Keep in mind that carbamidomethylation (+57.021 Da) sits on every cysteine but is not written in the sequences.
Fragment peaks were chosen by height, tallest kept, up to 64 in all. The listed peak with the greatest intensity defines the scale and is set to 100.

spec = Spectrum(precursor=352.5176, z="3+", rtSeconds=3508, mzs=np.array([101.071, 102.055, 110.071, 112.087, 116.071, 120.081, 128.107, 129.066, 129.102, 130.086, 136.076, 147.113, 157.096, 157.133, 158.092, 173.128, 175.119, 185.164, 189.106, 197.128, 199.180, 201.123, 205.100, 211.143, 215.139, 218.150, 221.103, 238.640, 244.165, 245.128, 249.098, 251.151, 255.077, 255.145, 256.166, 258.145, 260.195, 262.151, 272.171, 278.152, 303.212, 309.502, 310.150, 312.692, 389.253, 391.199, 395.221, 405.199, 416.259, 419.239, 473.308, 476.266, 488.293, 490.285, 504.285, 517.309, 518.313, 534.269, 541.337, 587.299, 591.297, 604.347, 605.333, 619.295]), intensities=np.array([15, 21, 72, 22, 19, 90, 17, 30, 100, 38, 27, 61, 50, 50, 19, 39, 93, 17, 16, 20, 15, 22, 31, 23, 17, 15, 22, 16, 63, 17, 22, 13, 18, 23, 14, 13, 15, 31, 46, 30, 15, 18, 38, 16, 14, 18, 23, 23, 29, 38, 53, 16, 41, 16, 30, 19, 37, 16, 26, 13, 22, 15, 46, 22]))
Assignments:
- 175.12: y1
- 120.08: imm. F
- 110.07: imm. H
- 272.17: y2
- 310.15: b5-H2O(2+)
- 419.24: y3
- 255.15: y2-NH3
- 405.20: b3-H2O
- 395.22: y6(2+)
- 619.30: b5-H2O
- 249.10: b2-H2O
- 112.09: imm. R-NH3
- 102.06: a1
- 158.09: y1-NH3
- 309.50: y7(3+)
- 534.27: y4
Peptide call: EHRVDFPR
Estimated probability: 70%
Runners-up: EHRVN[Deamidated]FPR (20%)
More than one sequence is compatible with the scan.

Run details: The biological source of the sample is Homo sapiens. Sample details: material: ejaculated spermatozoa. Protein digestion was performed with trypsin. Spectra were acquired by HCD fragmentation.